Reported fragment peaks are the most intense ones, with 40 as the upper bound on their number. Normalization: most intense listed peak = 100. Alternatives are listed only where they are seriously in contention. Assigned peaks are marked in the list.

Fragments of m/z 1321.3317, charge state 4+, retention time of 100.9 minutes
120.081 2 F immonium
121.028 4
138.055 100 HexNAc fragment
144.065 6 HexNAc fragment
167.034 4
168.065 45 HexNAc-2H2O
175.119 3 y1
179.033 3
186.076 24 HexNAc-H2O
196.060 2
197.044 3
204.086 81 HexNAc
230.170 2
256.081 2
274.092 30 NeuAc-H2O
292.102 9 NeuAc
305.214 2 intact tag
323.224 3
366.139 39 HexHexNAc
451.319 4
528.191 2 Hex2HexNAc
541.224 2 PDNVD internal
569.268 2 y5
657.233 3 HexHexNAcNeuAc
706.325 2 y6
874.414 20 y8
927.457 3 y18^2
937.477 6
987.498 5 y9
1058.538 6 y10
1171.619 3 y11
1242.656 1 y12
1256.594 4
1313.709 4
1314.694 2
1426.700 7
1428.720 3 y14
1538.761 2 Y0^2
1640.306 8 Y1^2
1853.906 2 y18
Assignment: [+304.2071]-N[+2204.7724]ISDGFDGIPDNVDAALALPAHSYSGR as its M+1 isotope 0.90
PTMs: a TMTpro tag on the N-terminus and an N-glycan of composition HexNAc4Hex5NeuAc2 on N1
Elemental formula: C212[13C]7H343N41[15N]2O106
Calculated monoisotopic mass: 5280.2947 Da
Share of listed intensity explained: 90%
Protein match: Vitronectin (VTN, P04004)
Neutral mass: 5281.298 Da (M+1 peak)
Order not fixed by the main ion series: N1-I9, P10-V13, D14-A15, P20-A21, S23-G26

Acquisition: The sample material stems from Homo sapiens. enzyme=trypsin. Mass spectrometer: Orbitrap Exploris 480. Fragmentation method: HCD.